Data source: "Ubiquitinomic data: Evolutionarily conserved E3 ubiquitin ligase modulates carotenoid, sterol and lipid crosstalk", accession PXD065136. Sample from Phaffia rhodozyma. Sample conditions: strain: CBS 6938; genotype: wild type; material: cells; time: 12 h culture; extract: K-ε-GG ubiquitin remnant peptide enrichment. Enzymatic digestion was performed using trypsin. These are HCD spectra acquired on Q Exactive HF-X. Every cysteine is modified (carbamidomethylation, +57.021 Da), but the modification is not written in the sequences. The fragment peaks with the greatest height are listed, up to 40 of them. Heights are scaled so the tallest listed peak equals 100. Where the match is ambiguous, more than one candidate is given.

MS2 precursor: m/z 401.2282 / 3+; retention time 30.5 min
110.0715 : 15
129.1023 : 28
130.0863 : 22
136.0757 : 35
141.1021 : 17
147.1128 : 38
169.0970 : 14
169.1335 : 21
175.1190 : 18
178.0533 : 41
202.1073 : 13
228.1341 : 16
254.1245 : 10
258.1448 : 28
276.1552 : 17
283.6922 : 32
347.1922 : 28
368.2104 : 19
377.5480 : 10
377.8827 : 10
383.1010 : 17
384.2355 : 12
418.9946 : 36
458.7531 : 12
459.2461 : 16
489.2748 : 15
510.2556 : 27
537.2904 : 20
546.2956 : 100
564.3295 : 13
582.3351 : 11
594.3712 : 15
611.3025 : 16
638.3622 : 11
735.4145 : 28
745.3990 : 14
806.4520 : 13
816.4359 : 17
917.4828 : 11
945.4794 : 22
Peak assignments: a2 141.1021, b2 169.0970, y1 175.1190, y6++ 368.2104, y10+++ 377.5480, y10+++ 13C 377.8827, y8-H2O++ 458.7531, y8-NH3++ 459.2461, y5 638.3622, y6 735.4145, y7 806.4520, y8-NH3 917.4828
Proposed peptide: APVQAPSTFKR
Estimated confidence: near certain, 99%
Modifications: none; Precursor error: +1.1 ppm; Matched intensity: 21%; Protein match: Ribosomal protein (A0A0F7SLH7); Species: Phaffia rhodozyma; Peptide ends: one end was not made by the enzyme; Order taken from the database: V3-Q4, S7-K10